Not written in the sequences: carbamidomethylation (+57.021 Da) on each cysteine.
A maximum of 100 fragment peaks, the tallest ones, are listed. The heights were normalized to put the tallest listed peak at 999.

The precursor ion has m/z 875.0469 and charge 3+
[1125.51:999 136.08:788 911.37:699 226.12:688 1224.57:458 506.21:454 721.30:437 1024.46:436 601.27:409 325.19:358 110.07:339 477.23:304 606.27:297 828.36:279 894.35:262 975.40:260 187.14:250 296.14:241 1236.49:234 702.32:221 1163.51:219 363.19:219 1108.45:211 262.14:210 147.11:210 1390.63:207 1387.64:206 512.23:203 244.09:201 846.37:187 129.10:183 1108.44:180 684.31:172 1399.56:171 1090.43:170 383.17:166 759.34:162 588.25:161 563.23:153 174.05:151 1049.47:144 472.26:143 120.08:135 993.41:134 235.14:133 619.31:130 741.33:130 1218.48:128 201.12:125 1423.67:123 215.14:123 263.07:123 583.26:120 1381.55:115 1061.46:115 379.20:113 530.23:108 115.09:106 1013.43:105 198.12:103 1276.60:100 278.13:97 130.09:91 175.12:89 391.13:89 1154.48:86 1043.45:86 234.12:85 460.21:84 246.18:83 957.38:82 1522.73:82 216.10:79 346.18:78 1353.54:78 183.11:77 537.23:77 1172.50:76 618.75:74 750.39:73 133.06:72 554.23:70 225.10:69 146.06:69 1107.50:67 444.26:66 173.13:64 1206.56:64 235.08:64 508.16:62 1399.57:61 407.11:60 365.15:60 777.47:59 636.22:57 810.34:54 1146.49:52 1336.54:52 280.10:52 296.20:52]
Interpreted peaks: y(1) +K at 147.11, y(2) +D at 262.14, y(3) +T at 363.19, y(4) +N at 477.23, y(5) +E at 606.27, y(6) +D at 721.30, y(7) +W(kyn) at 911.37, y(8) +L at 1024.46, y(9) +T at 1125.51, y(10) +V at 1224.57, y(11) +Y at 1387.64, b(3) +SAH at 296.14, b(4) +S at 383.17, b(5) +F at 530.23, b(6) +A at 601.27, b(7) +T at 702.32, b(8) +G at 759.34, b(9) +S at 846.37, b(10) +M(ox) at 993.41, b(11) +D at 1108.44, b(12) +Q at 1236.49, b(12)^2 at 618.75, b(13) +Y at 1399.56, y(1)-H2O at 129.10, y(1)-NH3 at 130.09, y(7)-NH3 at 894.35, y(9)-H2O at 1107.50, y(10)-H2O at 1206.56, b(3)-H2O at 278.13, b(4)-H2O at 365.15, b(5)-H2O at 512.23, b(6)-H2O at 583.26, b(7)-H2O at 684.31, b(8)-H2O at 741.33, b(9)-H2O at 828.36, b(10)-H2O at 975.40, b(11)-H2O at 1090.43, b(12)-H2O at 1218.48, b(13)-H2O at 1381.55, b(21)-H2O^2 at 1172.50, internal VT-CO at 173.13, internal VT-H2O at 183.11, internal TL-CO at 187.14, internal VT at 201.12, internal TL at 215.14, internal NT at 216.10, internal HS at 225.10, internal SM(ox) at 235.08, internal DQ at 244.09, internal M(ox)D at 263.07, internal M(ox)DQ at 391.13, imm. H at 110.07, imm. F at 120.08, imm. Y at 136.08
What it could be: {"SAHSFATGSM(ox)DQYVTLW(kyn)DENTDK": "fairly confident, 90%"}
Mods: oxidation on M10 and oxidation to kynurenine on W17; Calculated monoisotopic mass: 2622.1180 Da; Error: +0.3 ppm; Backbone bonds with an ion: 20 of 22; Neutral mass: 2622.119 Da; Residues the ladder does not order: S1-H3

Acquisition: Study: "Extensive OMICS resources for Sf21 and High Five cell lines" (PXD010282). Organisms in this study: Spodoptera frugiperda and Trichoplusia ni. Sample conditions: strain: Sf21; material: cells; extract: tryptic peptides, high pH reversed-phase prefractionated; method: MaxQuant Andromeda peak list, HCD FTMS. Protease: trypsin. Fragment peaks have been charge-reduced to 1+ wherever their charge could be determined.